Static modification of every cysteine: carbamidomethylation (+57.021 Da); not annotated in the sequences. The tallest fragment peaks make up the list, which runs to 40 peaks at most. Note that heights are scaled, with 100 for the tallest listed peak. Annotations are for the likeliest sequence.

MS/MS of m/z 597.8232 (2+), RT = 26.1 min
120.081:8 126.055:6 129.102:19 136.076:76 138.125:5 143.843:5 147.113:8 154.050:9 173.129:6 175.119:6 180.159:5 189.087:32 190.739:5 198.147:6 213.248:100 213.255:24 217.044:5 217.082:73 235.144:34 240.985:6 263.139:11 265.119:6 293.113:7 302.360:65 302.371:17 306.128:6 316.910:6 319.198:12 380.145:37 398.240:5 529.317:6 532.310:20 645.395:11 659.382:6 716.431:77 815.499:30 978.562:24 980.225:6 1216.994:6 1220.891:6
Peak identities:
y1	147.113
y3	319.198
y5	532.310
y6	645.395
y7	716.431
y8	815.499
y9	978.562
b2	217.082
b3	380.145
y1-18	129.102
a2	189.087
internal-YV-28	235.144
internal-YV	263.139
internal-EY-28	265.119
internal-EY	293.113
internal-VAIN	398.240
Y immonium	136.076
Best match: SEYVAINVTAK, probability 99%
PTMs: none
Monoisotopic mass: 1193.6292 Da
Bonds covered: 7 of 10
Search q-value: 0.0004

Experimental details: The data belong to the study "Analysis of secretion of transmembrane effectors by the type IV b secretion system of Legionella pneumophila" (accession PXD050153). Sampled organism(s): Legionella pneumophila. Protease: trypsin. MS instrument: Q Exactive | fragmentation: HCD.